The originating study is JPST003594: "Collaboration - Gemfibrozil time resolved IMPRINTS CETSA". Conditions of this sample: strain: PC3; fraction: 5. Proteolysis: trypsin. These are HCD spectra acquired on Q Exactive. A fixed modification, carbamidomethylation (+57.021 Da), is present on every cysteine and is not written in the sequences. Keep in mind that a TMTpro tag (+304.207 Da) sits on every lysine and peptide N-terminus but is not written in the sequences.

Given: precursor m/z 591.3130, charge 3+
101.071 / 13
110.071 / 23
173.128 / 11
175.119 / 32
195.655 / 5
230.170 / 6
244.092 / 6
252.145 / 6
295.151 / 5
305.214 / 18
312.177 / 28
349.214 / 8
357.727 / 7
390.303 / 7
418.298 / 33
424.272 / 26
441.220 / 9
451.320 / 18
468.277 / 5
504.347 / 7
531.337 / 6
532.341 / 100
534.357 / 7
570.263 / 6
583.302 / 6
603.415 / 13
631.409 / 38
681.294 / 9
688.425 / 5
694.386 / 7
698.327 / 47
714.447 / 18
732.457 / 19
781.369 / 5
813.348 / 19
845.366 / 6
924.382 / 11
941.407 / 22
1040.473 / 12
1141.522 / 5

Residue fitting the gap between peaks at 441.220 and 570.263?
The residue mass of glutamate (E) is 129.043, which matches the gap of 129.043.

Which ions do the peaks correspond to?
Q immonium 101.071, H immonium 110.071, y1 175.119, int. QD 244.092, y2-NH3 295.151, tag ion 305.214, y2 312.177, a1 390.303, b1 418.298, y3 441.220, a2 504.347, b2 532.341, y4 570.263, a3 603.415, b3 631.409, y5-NH3 681.294, y5 698.327, b4-H2O 714.447, b4 732.457, y6 813.348, y7-NH3 924.382, y7 941.407, y8 1040.473, y9 1141.522

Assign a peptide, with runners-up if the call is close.
LNVTVQDQEEHR
Estimated probability: 99%

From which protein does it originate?
Ethanolamine kinase 1 (ETNK1, Q9HBU6), residues 106 to 117.

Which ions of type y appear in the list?
y1, y2, y3, y4, y5, y6, y7, y8 and y9.